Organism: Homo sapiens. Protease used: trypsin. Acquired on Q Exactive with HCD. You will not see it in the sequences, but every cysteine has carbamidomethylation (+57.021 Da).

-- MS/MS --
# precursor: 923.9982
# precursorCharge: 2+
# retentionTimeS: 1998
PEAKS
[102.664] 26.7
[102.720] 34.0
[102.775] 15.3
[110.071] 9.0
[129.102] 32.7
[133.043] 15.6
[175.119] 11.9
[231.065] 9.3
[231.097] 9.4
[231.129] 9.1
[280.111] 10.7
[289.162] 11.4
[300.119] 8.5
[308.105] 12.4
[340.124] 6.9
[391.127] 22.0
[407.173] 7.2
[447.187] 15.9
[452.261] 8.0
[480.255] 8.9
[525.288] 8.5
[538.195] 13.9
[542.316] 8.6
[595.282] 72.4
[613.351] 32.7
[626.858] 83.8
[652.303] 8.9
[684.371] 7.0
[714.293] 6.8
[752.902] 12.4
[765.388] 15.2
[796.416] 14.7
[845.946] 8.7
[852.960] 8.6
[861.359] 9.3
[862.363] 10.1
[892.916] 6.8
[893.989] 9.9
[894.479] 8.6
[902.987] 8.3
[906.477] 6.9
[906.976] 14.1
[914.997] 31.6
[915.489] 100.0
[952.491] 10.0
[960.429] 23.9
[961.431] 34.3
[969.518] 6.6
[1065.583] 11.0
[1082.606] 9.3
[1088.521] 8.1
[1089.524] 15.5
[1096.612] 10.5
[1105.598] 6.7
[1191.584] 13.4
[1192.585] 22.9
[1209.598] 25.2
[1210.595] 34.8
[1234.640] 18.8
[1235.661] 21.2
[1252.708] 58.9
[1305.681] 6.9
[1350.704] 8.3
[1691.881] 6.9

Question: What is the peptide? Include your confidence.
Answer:
* AALSHDGILNLEAPRGGR, confident, 99%

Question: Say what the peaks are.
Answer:
175.119  y1
289.162  y3
542.316  y5
613.351  y6
969.518  y9
1082.606  y10
1252.708  y12
626.858  y12++
684.371  y13++
752.902  y14++
796.416  y15++
852.960  y16++
480.255  b5
595.282  b6
652.303  b7
765.388  b8
1105.598  b11
1234.640  b12
1305.681  b13
525.288  y5-NH3
952.491  y9-NH3
1065.583  y10-NH3
1350.704  y13-NH3
452.261  a5
914.997  precursor-H2O++
915.489  precursor-NH3++
340.124  int. SHD
110.071  imm H